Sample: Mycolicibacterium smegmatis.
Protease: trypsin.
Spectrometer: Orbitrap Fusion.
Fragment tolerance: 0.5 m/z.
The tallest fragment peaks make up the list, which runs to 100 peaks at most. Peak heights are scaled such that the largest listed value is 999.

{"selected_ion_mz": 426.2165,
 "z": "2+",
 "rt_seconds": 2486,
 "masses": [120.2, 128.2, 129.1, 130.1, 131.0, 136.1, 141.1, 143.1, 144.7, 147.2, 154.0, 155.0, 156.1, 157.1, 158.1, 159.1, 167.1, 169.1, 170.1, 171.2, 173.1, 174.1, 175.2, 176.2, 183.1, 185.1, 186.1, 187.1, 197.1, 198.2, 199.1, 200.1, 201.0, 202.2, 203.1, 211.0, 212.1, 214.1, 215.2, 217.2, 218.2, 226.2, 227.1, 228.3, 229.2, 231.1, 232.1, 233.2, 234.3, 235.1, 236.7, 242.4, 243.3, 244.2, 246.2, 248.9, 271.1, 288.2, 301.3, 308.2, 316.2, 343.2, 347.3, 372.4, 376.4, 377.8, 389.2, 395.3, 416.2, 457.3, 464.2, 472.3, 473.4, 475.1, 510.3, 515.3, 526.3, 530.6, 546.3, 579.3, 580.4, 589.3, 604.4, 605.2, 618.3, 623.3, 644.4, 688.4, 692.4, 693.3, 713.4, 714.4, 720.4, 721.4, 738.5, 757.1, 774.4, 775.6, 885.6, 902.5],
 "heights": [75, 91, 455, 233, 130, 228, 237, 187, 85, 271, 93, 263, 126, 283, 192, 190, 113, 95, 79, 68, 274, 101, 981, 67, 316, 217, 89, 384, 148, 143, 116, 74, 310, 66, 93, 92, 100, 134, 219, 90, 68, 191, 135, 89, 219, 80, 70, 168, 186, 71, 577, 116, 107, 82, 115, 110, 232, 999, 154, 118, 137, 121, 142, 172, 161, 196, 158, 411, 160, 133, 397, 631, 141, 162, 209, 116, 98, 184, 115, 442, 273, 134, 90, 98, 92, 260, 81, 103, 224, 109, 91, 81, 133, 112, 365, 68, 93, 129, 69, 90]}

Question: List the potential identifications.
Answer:
* IDLDGYR (confident)

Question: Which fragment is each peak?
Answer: immonium Y = 136.1; y(1)-H2O = 157.1; y(1) = 175.2; b(2) = 229.2; y(3) = 395.3; b(4) = 457.3; y(4) = 510.3; y(5) = 623.3; y(6)-H2O = 720.4; y(6) = 738.5